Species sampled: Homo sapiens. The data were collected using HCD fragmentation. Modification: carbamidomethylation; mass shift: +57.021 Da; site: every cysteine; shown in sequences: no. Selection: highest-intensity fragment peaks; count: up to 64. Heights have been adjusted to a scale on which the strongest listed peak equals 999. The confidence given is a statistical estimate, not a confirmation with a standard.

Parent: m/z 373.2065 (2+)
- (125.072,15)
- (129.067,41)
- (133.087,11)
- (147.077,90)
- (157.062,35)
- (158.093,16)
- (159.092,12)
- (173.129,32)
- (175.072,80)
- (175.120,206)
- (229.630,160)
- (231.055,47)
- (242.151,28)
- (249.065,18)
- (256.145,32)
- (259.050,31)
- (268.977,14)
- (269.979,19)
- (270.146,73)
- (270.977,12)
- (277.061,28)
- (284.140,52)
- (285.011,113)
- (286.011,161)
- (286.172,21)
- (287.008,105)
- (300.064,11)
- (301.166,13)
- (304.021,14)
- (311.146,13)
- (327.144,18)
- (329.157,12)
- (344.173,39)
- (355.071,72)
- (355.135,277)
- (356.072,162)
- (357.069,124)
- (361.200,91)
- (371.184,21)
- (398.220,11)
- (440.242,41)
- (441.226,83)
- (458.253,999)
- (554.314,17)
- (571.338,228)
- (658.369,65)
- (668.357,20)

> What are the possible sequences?
SSLPWR, probability 99%

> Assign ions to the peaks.
y1 175.120; y2 361.200; y3 458.253; y4 571.338; y4^2 286.172; y5 658.369; b2 175.072; y1-NH3 158.093; y2-NH3 344.173; y3-H2O 440.242; y3-NH3 441.226; y4-NH3 554.314; b2-H2O 157.062; b3-H2O 270.146; a2 147.077; int. PW-CO 256.145; int. PW 284.140; immonium W 159.092